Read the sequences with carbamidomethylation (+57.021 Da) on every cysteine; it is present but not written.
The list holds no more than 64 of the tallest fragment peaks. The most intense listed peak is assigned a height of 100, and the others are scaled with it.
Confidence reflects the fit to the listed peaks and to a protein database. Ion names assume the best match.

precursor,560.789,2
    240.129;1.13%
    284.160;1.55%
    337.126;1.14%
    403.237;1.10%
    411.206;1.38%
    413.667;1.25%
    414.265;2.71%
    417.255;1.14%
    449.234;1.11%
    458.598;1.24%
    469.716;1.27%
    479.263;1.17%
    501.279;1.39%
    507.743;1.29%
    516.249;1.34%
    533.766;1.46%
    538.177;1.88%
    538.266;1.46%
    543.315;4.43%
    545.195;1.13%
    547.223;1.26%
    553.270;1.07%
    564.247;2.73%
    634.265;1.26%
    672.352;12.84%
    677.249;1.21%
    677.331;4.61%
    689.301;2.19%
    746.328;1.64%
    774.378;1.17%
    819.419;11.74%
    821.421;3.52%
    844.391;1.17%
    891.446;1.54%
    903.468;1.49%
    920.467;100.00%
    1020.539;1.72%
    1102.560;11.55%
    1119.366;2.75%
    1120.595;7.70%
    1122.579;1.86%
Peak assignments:
mz,ion
414.265,y4
543.315,y5 +E
672.352,y6 +E
819.419,y7 +F
920.467,y8 +T
449.234,b4
284.160,b3-18
689.301,b6-18
746.328,b7-18
Putative peptide: TVTFEEGPIK
Probability correct: 99%
Monoisotopic mass: 1119.5812 Da | Share of listed intensity explained: 67% | Specificity: one end was not made by the enzyme | Residues whose order the peaks leave open: T1-V2, G7-K10

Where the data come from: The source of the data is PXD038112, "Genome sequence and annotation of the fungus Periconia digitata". The specimen is from Periconia digitata. Proteins were cut into peptides with trypsin. MS instrument: timsTOF Pro.